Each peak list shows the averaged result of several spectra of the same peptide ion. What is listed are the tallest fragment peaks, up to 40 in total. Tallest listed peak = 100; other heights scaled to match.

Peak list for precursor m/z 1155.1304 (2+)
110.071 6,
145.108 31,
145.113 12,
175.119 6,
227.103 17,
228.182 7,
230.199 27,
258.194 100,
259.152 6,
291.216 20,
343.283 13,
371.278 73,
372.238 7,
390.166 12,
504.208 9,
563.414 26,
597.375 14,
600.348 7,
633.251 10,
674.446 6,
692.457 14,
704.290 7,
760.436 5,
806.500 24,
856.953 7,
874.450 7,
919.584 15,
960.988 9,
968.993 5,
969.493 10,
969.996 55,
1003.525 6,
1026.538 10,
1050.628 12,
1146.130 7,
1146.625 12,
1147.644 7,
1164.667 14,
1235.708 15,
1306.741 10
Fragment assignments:
291.216 → y1 +K(itraq4)
563.414 → y2 +K(itraq4)
692.457 → y3 +E
806.500 → y4 +N
919.584 → y5 +L
1050.628 → y6 +M
1164.667 → y7 +N
1235.708 → y8 +A
1306.741 → y9 +A
856.953 → y12^2 +YNE
969.996 → y14^2 +PE
1026.538 → y15^2 +I
258.194 → b1 +(itraq4)-L
371.278 → b2 +I
597.375 → b4 +PE
760.436 → b5 +Y
1003.525 → b7 +NE
674.446 → y3-H2O
1147.644 → y7-NH3
960.988 → y14-H2O^2
230.199 → a1
343.283 → a2
1146.130 → prec-H2O^2
1146.625 → prec-NH3^2
227.103 → internal-PE
390.166 → internal-PEY
504.208 → internal-PEYN
633.251 → internal-PEYNE
704.290 → internal-PEYNEA
145.108 → whole tag
Hits:
#1 (itraq4)-LIPEYNEAANMLNEK(itraq4)K(itraq4) (prob. 99%)
Mods: an iTRAQ 4-plex tag on the N-terminus, an iTRAQ 4-plex tag on K15 and an iTRAQ 4-plex tag on K16 | Calculated mass: 2308.2462 Da | Bonds covered: 13 of 15 | Order not shown by the fragments: P3-E4, N6-E7

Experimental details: Organism of origin: Plasmodium falciparum. For these spectra the fragmentation method was HCD.